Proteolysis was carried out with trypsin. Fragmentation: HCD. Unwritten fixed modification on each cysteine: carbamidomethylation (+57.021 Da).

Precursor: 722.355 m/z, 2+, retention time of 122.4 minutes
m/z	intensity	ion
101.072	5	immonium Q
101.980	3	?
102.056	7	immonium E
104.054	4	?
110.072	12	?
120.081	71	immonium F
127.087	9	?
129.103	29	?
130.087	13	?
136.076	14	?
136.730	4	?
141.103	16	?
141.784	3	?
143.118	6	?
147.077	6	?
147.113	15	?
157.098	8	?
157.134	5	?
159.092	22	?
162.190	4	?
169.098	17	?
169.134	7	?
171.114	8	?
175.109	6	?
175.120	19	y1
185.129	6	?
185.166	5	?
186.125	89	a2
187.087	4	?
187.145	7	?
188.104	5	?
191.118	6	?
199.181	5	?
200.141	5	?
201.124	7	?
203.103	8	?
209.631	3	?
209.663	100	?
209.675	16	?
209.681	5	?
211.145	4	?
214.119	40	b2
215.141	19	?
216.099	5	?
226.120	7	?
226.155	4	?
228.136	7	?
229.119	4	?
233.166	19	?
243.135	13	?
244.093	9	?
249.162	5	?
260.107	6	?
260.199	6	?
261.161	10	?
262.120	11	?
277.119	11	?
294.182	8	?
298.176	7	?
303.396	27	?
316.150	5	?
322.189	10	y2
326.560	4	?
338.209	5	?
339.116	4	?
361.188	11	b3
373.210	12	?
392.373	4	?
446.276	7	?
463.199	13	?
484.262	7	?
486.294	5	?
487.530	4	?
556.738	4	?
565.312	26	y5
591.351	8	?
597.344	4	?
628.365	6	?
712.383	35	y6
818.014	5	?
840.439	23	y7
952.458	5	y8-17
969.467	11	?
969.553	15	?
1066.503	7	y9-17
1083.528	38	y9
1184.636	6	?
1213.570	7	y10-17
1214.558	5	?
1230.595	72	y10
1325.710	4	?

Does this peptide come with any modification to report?
None to report.

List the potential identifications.
NVFNEQFGSVFR
Estimated probability: 0.99
Competing matches: nothing close

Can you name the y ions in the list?
y1, y2, y5, y6, y7, y9 and y10.

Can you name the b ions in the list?
b2 and b3.

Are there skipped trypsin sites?
No missed cleavages.